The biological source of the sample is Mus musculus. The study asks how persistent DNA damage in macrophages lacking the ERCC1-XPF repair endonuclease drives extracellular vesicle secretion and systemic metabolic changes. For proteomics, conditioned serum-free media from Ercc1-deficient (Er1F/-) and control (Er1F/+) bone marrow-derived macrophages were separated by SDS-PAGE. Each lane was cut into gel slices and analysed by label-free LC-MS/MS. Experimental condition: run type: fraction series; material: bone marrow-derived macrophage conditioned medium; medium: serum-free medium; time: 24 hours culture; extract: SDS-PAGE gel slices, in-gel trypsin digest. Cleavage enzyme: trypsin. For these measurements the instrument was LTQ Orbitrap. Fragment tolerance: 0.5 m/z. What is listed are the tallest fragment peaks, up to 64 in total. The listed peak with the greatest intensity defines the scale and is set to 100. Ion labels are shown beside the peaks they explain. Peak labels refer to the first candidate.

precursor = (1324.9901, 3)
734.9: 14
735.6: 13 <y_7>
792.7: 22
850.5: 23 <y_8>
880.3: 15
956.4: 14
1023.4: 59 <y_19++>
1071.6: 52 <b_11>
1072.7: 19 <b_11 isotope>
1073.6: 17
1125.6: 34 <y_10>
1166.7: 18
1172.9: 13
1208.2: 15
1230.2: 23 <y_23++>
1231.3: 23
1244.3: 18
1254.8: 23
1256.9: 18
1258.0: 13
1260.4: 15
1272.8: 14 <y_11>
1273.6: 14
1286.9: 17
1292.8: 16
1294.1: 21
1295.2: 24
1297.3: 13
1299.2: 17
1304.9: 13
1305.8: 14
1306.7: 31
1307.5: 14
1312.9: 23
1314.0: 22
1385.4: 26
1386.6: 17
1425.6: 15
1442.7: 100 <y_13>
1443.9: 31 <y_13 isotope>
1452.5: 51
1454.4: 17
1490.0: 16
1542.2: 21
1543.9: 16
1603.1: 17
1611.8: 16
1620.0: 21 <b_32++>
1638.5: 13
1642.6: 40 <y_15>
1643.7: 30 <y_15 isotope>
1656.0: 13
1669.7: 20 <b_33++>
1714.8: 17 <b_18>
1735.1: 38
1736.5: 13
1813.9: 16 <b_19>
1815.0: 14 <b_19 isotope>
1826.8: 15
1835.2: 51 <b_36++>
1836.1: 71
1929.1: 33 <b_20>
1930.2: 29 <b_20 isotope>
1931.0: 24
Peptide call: RTGPAATTLSDTAAAESLVDSSEVTVIGFFKDVESDSAK
How sure: 0.90
Molecular formula: C170H274N44O65; Explained intensity: 42%; Bond coverage: 13 of 38; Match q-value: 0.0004; From protein: Protein disulfide-isomerase (P4hb, P09103); Position in protein: 134-172; Organism: Mus musculus; Residues whose order the peaks leave open: R1-D11, T12-E16, S17-L18, S21-V24, T25-V26, I27-G28, F30-K31, E34-D36, S37-K39